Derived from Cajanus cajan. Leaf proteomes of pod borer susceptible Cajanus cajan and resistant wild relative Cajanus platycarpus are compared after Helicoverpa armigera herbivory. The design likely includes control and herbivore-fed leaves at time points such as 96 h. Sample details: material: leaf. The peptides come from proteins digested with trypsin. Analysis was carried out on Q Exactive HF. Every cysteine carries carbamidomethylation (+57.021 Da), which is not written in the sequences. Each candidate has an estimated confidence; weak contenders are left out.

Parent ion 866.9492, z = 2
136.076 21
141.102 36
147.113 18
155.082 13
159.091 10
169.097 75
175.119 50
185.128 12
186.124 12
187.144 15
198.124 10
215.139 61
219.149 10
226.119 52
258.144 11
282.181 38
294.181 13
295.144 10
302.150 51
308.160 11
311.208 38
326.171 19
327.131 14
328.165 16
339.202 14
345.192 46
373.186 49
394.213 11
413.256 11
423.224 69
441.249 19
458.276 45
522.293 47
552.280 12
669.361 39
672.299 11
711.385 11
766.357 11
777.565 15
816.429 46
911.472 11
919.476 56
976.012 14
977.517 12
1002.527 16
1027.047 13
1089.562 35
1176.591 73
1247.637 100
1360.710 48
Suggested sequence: FGPALASSSVFFVFEK (confidence 99%)
Modifications: none | Molecular formula: C85H121N17O22 | Monoisotopic mass: 1731.8872 Da | Explained intensity: 63% | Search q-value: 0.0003 | Precursor neutral mass: 1731.884 Da
Assigned peaks: internal-PA-CO = 141.10, y1 = 147.11, internal-GP = 155.08, internal-PA = 169.10, internal-AL = 185.13, internal-GPA = 226.12, y2-H2O = 258.14, internal-PAL = 282.18, internal-FF = 295.14, b3 = 302.15, internal-GPAL = 339.20, a4 = 345.19, b4 = 373.19, internal-VFF = 394.21, y3 = 423.22, y4 = 522.29, y5 = 669.36, y6 = 816.43, y8 = 1002.53, y9 = 1089.56, y10 = 1176.59, y11 = 1247.64, y12 = 1360.71